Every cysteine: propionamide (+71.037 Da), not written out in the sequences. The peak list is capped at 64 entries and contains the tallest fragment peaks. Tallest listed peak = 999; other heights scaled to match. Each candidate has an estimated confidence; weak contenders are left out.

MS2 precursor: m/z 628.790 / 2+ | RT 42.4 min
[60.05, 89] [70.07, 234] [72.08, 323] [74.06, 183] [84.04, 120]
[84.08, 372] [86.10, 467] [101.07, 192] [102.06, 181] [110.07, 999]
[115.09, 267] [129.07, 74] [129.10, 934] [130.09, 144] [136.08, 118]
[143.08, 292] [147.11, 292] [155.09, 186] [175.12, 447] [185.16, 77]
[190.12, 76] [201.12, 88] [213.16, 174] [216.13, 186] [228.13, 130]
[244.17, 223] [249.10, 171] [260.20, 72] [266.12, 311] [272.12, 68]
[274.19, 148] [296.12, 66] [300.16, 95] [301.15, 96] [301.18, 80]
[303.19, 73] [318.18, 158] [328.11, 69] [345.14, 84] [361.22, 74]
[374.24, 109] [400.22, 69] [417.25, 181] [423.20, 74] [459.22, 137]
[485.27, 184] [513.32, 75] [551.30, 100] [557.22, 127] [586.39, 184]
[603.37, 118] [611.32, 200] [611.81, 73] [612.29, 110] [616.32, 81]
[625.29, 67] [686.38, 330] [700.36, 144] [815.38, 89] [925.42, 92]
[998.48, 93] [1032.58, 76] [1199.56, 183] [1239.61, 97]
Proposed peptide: [Gln->pyro-Glu]-QTTQDAPEEVR
How sure: probable, 90%
Competing matches: none found
Calculated mass: 1255.5681 Da | Intensity explained: 23% | Protein's organism: Homo sapiens | Stretches of unproven order: Q1-Q4, A6-E9
Marked peaks:
[60.05, 89](?) [70.07, 234](immonium P) [72.08, 323](immonium V) [74.06, 183](immonium T) [84.04, 120](a(1))
[84.08, 372](?) [86.10, 467](?) [101.07, 192](immonium Q) [102.06, 181](immonium E) [110.07, 999](?)
[115.09, 267](?) [129.07, 74](?) [129.10, 934](?) [130.09, 144](?) [136.08, 118](?)
[143.08, 292](?) [147.11, 292](?) [155.09, 186](?) [175.12, 447](y(1)) [185.16, 77](?)
[190.12, 76](?) [201.12, 88](?) [213.16, 174](?) [216.13, 186](?) [228.13, 130](?)
[244.17, 223](?) [249.10, 171](?) [260.20, 72](?) [266.12, 311](?) [272.12, 68](?)
[274.19, 148](y(2)) [296.12, 66](b(3)-H2O) [300.16, 95](?) [301.15, 96](?) [301.18, 80](?)
[303.19, 73](?) [318.18, 158](?) [328.11, 69](?) [345.14, 84](?) [361.22, 74](?)
[374.24, 109](?) [400.22, 69](?) [417.25, 181](?) [423.20, 74](?) [459.22, 137](?)
[485.27, 184](?) [513.32, 75](?) [551.30, 100](?) [557.22, 127](b(5)) [586.39, 184](?)
[603.37, 118](?) [611.32, 200](y(5)-H2O) [611.81, 73](?) [612.29, 110](y(5)-NH3) [616.32, 81](?)
[625.29, 67](?) [686.38, 330](?) [700.36, 144](y(6)) [815.38, 89](y(7)) [925.42, 92](y(8)-H2O)
[998.48, 93](?) [1032.58, 76](?) [1199.56, 183](?) [1239.61, 97](?)

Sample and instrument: Organism(s): Homo sapiens. Conditions of this sample: strain: SH-SY5Y; material: cell lysate tryptic digest (pooled, untreated cells); treatment: none (unconverted control digest); dose: none. Protein digestion was performed with trypsin. Instrument: Q Exactive.